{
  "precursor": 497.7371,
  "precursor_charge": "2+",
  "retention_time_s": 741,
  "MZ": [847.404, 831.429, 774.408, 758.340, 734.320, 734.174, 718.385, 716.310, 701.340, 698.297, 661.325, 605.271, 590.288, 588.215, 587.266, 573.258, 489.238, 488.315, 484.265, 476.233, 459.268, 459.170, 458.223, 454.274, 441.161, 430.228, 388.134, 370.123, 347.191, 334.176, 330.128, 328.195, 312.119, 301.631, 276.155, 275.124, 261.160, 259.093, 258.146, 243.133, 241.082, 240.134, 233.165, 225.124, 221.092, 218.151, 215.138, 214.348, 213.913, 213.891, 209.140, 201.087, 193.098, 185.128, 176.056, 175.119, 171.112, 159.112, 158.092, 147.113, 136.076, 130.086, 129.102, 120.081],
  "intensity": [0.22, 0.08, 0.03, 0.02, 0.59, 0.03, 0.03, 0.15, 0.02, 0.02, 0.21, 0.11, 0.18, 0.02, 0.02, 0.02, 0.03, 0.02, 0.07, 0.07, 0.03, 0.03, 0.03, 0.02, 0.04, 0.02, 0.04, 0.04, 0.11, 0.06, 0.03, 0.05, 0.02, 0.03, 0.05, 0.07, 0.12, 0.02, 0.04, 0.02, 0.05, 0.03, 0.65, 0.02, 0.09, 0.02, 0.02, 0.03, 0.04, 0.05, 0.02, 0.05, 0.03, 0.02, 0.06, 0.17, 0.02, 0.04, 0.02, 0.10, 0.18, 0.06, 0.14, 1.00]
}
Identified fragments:
mz,ion
147.113,y1 +K
276.155,y2 +E
347.191,y3 +A
476.233,y4 +E
605.271,y5 +E
734.320,y6 +E
847.404,y7 +L
261.160,b2 +FL
129.102,y1-H2O
130.086,y1-NH3
258.146,y2-H2O
458.223,y4-H2O
587.266,y5-H2O
716.310,y6-H2O
233.165,a2
201.087,EA internal
215.138,LE-CO internal
225.124,LE-H2O internal
241.082,EE-H2O internal
243.133,LE internal
259.093,EE internal
312.119,EEA-H2O internal
330.128,EEA internal
370.123,EEE-H2O internal
388.134,EEE internal
459.170,EEEA internal
120.081,imm(F)
Sequence: FLEEEAEK, 0.90
Mods: none; Monoisotopic mass: 993.4655 Da; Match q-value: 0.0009; Protein: Plectin (Plec, Q9QXS1); Position in protein: 2410-2417; Species: Mus musculus; Order not shown by the fragments: none

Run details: Sample source (organism): Mus musculus. Conditions of this sample: material: bone marrow-derived macrophages; genotype: Asc knockout; treatment: LPS plus ATP; dose: LPS 500 ng/mL, ATP 5 mM; extract: anti-ASC immunoprecipitation. The peptides come from proteins digested with trypsin. Acquired on Q Exactive HF with HCD.